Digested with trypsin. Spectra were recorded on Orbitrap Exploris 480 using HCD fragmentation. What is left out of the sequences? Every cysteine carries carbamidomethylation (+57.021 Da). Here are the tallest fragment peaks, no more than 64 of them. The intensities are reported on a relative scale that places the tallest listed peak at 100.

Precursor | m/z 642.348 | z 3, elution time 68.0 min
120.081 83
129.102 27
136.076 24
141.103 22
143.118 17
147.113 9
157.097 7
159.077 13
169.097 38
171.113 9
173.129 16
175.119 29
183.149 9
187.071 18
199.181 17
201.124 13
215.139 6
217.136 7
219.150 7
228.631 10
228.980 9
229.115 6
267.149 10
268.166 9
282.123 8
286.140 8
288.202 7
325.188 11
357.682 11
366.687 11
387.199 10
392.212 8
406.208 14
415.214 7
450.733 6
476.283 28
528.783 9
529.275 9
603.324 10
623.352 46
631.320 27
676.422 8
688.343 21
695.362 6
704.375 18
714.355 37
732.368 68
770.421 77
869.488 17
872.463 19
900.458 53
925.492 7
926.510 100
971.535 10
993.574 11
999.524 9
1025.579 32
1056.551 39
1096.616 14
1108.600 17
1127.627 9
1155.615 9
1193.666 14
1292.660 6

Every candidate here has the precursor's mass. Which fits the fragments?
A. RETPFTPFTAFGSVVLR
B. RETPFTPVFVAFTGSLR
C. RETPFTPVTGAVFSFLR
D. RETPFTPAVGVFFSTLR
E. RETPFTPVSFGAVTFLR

The peptide is RETPFTPAVGVFFSTLR (D). A count of matched b and y ions gives 9 for A, 9 for B, 9 for C, 21 for D and 10 for E.

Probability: 0.99
Matched peaks:
175.119,y1
288.202,y2
476.283,y4
623.352,y5
770.421,y6
869.488,y7
926.510,y8
1025.579,y9
1096.616,y10
1193.666,y11
387.199,b3
631.320,b5
732.368,b6
366.687,b6^2
415.214,b7^2
900.458,b8
450.733,b8^2
999.524,b9
1056.551,b10
528.783,b10^2
1155.615,b11
714.355,b6-H2O
357.682,b6-H2O^2
406.208,b7-H2O^2
603.324,a5
704.375,a6
872.463,a8
971.535,a9
1127.627,a11
129.102,int. VG-CO
141.103,int. PA-CO
143.118,int. AV-CO
157.097,int. VG
169.097,int. PA
171.113,int. AV
215.139,int. TL
268.166,int. PAV
325.188,int. PAVG
120.081,F immonium